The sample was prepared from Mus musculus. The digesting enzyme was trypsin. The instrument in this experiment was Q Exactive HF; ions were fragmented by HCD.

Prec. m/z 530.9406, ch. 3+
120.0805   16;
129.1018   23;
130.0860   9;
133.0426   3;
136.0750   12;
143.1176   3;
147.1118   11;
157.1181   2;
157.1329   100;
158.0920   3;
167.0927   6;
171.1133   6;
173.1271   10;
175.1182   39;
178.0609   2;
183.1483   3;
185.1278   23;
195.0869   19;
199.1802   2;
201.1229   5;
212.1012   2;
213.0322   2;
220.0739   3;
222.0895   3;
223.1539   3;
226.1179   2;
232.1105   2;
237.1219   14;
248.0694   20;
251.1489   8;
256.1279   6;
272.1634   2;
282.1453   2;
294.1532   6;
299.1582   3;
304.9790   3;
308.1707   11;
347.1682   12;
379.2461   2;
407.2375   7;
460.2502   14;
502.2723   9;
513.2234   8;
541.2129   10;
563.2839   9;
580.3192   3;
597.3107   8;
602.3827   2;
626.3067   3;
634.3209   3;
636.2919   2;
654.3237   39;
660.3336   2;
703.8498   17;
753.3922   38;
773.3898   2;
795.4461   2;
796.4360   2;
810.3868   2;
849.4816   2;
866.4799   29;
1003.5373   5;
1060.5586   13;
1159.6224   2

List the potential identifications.
  AISC[Carbamidomethyl]VGHLVGHLGDR (99%)

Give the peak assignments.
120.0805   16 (unknown);
129.1018   23 (unknown);
130.0860   9 (unknown);
133.0426   3 (Imm-C(cam));
136.0750   12 (unknown);
143.1176   3 (internal LG-CO);
147.1118   11 (unknown);
157.1181   2 (unknown);
157.1329   100 (a2);
158.0920   3 (y1-NH3);
167.0927   6 (internal GH-CO);
171.1133   6 (internal LG);
173.1271   10 (internal IS-CO);
175.1182   39 (y1);
178.0609   2 (unknown);
183.1483   3 (unknown);
185.1278   23 (b2);
195.0869   19 (internal GH);
199.1802   2 (unknown);
201.1229   5 (internal IS);
212.1012   2 (unknown);
213.0322   2 (unknown);
220.0739   3 (internal SC[Carbamidomethyl]-CO);
222.0895   3 (unknown);
223.1539   3 (internal HL-CO);
226.1179   2 (unknown);
232.1105   2 (unknown);
237.1219   14 (unknown);
248.0694   20 (internal SC[Carbamidomethyl]);
251.1489   8 (internal HL);
256.1279   6 (unknown);
272.1634   2 (b3);
282.1453   2 (unknown);
294.1532   6 (internal VGH);
299.1582   3 (y5²⁺);
304.9790   3 (unknown);
308.1707   11 (internal GHL);
347.1682   12 (y3);
379.2461   2 (unknown);
407.2375   7 (internal VGHL);
460.2502   14 (y4);
502.2723   9 (y9²⁺);
513.2234   8 (unknown);
541.2129   10 (unknown);
563.2839   9 (unknown);
580.3192   3 (y11²⁺);
597.3107   8 (y5);
602.3827   2 (unknown);
626.3067   3 (unknown);
634.3209   3 (unknown);
636.2919   2 (unknown);
654.3237   39 (y6);
660.3336   2 (y12²⁺);
703.8498   17 (y13²⁺);
753.3922   38 (y7);
773.3898   2 (unknown);
795.4461   2 (unknown);
796.4360   2 (unknown);
810.3868   2 (unknown);
849.4816   2 (unknown);
866.4799   29 (y8);
1003.5373   5 (y9);
1060.5586   13 (y10);
1159.6224   2 (y11)

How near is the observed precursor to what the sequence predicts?
m/z (calc) = 530.9438; error = -6.1 ppm.

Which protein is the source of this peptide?
Cullin-associated NEDD8-dissociated protein 2 (Cand2, Q6ZQ73), residues 590 to 604.